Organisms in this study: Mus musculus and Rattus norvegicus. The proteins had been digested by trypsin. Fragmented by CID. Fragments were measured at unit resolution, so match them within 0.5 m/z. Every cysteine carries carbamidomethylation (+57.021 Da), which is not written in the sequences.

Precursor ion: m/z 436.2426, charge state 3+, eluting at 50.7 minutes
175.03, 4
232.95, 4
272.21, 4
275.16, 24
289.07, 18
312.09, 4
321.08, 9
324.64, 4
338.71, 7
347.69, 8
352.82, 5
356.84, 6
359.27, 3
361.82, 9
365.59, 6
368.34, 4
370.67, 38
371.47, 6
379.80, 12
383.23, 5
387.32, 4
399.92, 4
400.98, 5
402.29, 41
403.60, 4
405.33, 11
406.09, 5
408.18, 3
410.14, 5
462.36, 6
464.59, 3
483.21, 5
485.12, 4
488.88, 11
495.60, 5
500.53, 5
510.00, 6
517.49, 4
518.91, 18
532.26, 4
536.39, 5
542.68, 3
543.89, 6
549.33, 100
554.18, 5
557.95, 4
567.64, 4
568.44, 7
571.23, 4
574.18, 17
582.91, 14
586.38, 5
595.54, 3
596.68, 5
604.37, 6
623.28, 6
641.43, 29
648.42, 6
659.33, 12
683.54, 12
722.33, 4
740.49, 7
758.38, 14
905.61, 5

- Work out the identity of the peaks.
  175.03: y(1); 289.07: y(2); 402.29: y(3); 549.33: y(4); 275.16: y(4)^2; 648.42: y(5); 368.34: y(6)^2; 604.37: y(12)^2; 659.33: b(8); 758.38: b(9); 379.80: b(9)^2; 905.61: b(10); 641.43: b(8)-H2O; 321.08: b(8)-H2O^2; 370.67: b(9)-H2O^2

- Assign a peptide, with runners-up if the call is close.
  VGSLAGSSVFLNR
Reliability: almost certain